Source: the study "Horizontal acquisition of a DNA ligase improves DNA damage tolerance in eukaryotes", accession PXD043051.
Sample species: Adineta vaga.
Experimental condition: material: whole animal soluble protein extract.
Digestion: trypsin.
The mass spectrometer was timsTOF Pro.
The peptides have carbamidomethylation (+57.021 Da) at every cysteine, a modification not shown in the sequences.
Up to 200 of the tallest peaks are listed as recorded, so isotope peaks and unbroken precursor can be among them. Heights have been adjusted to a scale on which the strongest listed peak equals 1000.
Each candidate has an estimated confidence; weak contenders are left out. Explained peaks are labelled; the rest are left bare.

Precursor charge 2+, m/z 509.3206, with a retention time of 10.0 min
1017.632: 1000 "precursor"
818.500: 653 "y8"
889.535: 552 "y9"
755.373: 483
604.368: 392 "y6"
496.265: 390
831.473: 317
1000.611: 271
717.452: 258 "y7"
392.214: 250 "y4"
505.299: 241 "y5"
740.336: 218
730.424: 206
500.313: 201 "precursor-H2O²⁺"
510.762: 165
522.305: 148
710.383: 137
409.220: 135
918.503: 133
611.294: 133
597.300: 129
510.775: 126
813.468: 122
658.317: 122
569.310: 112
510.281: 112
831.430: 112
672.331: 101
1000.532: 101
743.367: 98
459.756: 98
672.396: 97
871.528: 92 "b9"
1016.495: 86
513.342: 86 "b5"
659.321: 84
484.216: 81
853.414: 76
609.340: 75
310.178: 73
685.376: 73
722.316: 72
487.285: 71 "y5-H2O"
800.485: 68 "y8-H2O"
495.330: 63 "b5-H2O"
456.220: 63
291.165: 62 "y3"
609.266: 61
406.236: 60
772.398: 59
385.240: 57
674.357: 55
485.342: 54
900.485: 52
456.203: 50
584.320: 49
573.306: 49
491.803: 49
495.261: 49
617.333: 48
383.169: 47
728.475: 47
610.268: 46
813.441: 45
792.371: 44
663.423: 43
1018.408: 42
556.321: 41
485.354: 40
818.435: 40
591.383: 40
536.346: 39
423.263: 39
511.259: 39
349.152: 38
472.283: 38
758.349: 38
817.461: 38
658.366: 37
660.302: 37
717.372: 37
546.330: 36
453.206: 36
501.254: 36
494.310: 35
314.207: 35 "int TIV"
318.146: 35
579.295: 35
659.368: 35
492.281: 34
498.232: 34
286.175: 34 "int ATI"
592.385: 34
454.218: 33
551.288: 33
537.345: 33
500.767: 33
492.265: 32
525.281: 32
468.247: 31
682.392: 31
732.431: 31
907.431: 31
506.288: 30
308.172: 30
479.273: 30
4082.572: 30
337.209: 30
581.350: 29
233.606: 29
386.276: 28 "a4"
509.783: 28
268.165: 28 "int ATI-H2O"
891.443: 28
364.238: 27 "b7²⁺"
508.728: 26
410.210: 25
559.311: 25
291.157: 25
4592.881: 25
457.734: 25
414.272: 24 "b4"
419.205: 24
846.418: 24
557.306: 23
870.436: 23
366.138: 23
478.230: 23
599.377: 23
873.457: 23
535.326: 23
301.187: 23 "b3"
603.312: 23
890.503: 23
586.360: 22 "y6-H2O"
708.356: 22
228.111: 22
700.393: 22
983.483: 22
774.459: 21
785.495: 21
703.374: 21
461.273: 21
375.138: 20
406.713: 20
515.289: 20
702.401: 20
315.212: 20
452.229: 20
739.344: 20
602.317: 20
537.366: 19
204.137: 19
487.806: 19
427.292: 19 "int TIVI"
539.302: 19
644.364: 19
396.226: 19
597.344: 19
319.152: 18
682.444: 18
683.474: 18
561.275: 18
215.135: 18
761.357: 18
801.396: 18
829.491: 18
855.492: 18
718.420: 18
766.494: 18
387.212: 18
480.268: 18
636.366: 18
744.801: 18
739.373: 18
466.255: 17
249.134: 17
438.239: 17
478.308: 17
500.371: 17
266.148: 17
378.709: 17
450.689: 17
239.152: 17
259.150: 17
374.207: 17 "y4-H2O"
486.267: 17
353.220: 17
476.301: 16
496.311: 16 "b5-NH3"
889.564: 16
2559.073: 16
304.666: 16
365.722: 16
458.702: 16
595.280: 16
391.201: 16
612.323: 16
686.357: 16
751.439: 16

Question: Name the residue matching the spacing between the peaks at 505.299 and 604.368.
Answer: With a residue mass of 99.068, valine (V) matches the gap of 99.069.

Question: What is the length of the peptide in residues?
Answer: A total of 10 residues.

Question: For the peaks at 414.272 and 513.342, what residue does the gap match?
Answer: Subtraction gives 99.070, which matches the residue mass of valine (V) (99.068).

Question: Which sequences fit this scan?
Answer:
#1 KATIVITGSK, secure
Likely co-fragmented peptide: TCPYGYQK (2+), giving y3 438.239, y4 495.261, y5 658.317, y6 755.373